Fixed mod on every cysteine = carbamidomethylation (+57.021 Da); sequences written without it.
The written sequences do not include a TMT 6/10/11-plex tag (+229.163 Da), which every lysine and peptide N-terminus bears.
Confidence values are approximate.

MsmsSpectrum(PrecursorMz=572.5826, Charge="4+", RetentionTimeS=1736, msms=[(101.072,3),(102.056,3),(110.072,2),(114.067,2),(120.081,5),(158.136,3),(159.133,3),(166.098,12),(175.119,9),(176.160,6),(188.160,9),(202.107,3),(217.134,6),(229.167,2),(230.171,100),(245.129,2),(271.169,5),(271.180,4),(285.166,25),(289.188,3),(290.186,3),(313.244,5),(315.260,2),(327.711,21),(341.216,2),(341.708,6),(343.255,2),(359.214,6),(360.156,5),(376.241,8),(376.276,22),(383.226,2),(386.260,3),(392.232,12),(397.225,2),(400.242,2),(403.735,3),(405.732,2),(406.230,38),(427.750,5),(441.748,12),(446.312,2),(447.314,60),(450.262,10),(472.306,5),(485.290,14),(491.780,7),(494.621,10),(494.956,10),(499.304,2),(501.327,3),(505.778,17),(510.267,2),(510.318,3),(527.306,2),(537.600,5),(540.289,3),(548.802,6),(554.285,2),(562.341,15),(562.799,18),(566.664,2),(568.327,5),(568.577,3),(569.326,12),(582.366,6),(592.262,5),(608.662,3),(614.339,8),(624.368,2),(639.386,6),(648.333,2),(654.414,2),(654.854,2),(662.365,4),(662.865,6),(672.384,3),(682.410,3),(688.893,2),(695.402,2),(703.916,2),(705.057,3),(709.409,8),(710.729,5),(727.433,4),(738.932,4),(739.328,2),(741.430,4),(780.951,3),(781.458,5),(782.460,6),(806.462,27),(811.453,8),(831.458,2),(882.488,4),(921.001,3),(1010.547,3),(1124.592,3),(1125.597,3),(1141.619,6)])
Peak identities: nothing assigned
Plausible peptides: no reliable match

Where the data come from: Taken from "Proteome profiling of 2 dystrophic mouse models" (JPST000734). The sample material stems from Mus musculus. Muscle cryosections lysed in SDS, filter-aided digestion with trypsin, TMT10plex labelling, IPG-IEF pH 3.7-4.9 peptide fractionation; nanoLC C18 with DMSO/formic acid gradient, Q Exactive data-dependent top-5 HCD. Experimental condition: strain: C57BL/6 background; material: tibialis anterior muscle; health: mixed: healthy and Duchenne muscular dystrophy models; time: 80 weeks of age; multiplexed genotypes: wild type, mdx, mdx52 (3 mice each); fraction: IEF fraction 57. The protein sample was treated with trypsin for digestion. Tandem mass spectra were obtained on Q Exactive by means of HCD fragmentation.